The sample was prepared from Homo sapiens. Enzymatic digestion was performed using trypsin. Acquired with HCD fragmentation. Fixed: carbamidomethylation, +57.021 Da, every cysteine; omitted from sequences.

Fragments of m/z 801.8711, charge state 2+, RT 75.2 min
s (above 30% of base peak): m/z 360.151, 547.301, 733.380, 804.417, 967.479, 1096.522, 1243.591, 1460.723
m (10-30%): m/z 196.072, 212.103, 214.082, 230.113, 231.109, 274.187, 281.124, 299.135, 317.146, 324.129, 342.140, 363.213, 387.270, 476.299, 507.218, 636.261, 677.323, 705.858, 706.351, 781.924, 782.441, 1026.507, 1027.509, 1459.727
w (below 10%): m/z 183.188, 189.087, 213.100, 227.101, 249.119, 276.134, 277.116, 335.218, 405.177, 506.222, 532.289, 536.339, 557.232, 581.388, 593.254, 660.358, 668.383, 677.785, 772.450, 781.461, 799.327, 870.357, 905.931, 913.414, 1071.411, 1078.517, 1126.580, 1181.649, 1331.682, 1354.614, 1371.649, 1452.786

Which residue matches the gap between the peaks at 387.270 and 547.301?
Subtraction gives 160.031, which matches the residue mass of cysteine (C) with carbamidomethylation (160.031).

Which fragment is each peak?
y2 +VR at 274.187 | y3 +L at 387.270 | y4 +C at 547.301 | y5 +W at 733.380 | y6 +A at 804.417 | y7 +Y at 967.479 | y8 +E at 1096.522 | y9 +F at 1243.591 | y10 +Q at 1371.649 | b3 +[Carbamyl]-STQ at 360.151 | b4 +F at 507.218 | b5 +E at 636.261 | b6 +Y at 799.327 | b7 +A at 870.357 | y8-H2O at 1078.517 | y10-NH3 at 1354.614 | y10-H2O 2+ at 677.323 | b2-H2O at 214.082 | b3-H2O at 342.140 | internal-TQ-H2O at 212.103 | internal-TQ at 230.113 | internal-QF at 276.134 | internal-FE at 277.116 | internal-QFE at 405.177 | internal-TQFE at 506.222

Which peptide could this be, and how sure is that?
[Carbamyl]-STQFEYAWCLVR
Confidence in the match: 99%
Other candidates: nothing close